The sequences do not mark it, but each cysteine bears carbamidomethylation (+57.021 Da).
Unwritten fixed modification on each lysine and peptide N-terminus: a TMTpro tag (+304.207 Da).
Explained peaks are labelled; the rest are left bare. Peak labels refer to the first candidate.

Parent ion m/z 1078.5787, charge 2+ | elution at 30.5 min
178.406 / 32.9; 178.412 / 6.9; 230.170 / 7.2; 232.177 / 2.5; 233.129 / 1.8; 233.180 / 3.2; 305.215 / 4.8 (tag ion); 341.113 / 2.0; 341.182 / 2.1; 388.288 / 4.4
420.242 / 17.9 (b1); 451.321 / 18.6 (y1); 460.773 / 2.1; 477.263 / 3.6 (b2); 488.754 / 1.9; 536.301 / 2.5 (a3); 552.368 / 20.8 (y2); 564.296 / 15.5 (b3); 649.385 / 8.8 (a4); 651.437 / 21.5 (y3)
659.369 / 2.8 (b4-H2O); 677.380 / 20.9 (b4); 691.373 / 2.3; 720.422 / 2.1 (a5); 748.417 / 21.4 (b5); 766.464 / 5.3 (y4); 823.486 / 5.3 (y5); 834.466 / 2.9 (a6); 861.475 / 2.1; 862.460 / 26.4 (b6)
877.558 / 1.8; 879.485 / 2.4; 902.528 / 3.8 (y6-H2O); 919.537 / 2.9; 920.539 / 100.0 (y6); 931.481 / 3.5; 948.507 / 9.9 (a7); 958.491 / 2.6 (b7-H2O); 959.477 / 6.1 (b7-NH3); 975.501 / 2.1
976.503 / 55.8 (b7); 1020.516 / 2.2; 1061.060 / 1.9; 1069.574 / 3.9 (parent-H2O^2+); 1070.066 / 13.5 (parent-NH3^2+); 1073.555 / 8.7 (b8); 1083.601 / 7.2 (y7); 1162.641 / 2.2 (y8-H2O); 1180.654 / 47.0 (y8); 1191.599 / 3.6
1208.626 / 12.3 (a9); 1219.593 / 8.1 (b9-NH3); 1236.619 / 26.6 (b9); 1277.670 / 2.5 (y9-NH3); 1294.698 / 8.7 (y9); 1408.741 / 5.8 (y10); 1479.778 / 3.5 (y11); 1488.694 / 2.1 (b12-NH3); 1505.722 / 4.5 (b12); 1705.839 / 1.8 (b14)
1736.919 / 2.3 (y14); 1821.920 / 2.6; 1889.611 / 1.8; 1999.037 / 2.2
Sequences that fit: {"DGSLANNPYPGDVTK": "99%"}
PTMs: only the fixed ones | Monoisotopic mass: 2155.1406 Da | Organism: Homo sapiens | Observed mass: 2155.143 Da | Order not fixed by the main ion series: none

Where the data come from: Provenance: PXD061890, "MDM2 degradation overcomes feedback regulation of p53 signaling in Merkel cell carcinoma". Source organism: Homo sapiens. Digest: trypsin. Instrument used: Orbitrap Fusion Lumos. Fragmentation used: HCD.